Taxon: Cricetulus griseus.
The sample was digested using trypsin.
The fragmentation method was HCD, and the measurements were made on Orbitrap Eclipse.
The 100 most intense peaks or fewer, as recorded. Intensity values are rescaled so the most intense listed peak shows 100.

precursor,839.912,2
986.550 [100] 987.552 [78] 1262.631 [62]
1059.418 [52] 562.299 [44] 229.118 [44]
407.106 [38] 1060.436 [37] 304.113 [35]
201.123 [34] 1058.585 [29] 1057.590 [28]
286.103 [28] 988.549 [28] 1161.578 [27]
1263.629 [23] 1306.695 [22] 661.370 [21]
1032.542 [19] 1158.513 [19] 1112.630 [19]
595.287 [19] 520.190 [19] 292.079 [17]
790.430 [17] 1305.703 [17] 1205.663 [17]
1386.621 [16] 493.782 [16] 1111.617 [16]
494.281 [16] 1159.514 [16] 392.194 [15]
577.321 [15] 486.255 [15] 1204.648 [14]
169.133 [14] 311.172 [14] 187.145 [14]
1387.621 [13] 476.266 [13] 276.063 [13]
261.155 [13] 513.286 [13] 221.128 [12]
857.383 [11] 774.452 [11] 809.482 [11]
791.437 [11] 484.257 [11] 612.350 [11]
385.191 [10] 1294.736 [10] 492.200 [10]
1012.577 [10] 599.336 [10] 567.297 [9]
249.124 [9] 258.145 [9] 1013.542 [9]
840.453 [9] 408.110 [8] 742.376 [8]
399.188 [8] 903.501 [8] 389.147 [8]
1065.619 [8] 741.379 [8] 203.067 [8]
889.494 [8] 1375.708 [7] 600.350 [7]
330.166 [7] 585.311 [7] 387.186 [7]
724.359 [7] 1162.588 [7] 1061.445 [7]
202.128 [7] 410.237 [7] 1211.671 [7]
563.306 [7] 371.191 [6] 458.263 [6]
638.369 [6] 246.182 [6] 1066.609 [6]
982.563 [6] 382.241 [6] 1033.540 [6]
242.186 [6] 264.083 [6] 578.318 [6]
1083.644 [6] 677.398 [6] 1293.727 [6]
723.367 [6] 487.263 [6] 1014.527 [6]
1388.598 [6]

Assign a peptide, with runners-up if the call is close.
* SDTITEEELVGLMNK (0.99)

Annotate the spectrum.
261.155: y(2); 392.194: y(3); 562.299: y(5); 661.370: y(6); 774.452: y(7); 903.501: y(8); 1032.542: y(9); 1161.578: y(10); 1262.631: y(11); 1375.708: y(12); 203.067: b(2); 304.113: b(3); 1014.527: y(9)-H2O; 286.103: b(3)-H2O; 399.188: b(4)-H2O; 563.306: y(5) isotope; 1033.540: y(9) isotope; 1162.588: y(10) isotope; 1263.629: y(11) isotope
Probably co-isolated: VETGVLKPGMVVTFAPVNVTTEVK (3+, m/z 839.13): 229.118: b(2); 246.182: y(2); 330.166: b(3); 387.186: b(4); 486.255: b(5); 577.321: y(5); 599.336: b(6); 790.430: y(7); 889.494: y(8); 986.550: y(9); 1057.590: y(10); 1111.617: b(11); 1204.648: y(11); 1305.703: y(12)